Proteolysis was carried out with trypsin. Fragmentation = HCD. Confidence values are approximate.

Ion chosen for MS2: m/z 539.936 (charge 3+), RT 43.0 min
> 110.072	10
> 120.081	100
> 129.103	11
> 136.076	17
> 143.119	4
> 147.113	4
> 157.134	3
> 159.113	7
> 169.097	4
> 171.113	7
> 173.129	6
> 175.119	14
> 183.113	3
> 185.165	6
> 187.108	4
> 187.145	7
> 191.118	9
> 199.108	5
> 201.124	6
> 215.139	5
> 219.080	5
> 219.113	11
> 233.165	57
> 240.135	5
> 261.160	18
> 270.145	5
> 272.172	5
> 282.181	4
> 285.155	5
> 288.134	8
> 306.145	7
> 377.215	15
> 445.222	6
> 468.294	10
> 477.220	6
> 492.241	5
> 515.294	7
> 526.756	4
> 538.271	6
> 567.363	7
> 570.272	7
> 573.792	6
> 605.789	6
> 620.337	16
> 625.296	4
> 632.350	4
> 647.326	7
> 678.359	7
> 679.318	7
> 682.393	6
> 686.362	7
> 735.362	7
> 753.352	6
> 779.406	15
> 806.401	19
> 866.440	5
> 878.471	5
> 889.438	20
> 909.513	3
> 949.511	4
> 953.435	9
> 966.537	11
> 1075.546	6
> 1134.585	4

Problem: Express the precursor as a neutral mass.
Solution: 1616.786 Da, where the mass equals 3 times (m/z − 1.00728).

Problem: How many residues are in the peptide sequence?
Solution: 14 amino acid residues.

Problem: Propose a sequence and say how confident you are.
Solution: FLFASVM(ox)ADKDTTR [0.99]

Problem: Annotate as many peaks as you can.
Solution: 175.119 y1, 377.215 y3, 492.241 y4, 620.337 y5, 735.362 y6, 806.401 y7, 953.435 y8, 477.220 y8++, 526.756 y9++, 570.272 y10++, 605.789 y11++, 679.318 y12++, 261.160 b2, 889.438 y8-CH4SO, 445.222 y8-CH4SO++, 538.271 y10-CH4SO++, 573.792 y11-CH4SO++, 647.326 y12-CH4SO++, 233.165 a2, 159.113 internal-SV-CO, 169.097 internal-SV-H2O, 187.108 internal-SV, 191.118 internal-FA-CO, 219.080 internal-M(ox)A, 219.113 internal-FA, 288.134 internal-FAS-H2O, 306.145 internal-FAS, 120.081 imm. F

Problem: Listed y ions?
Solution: y1, y3, y4, y5, y6, y7, y8, y9, y10, y11 and y12.

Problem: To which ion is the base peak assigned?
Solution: Ion imm. F is the peak at m/z 120.081: the immonium ion of phenylalanine.

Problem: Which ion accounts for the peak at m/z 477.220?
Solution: At m/z 477.220: y8++, corresponding to the last 8 residues (MADKDTTR), charge 2+.

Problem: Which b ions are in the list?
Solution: b2.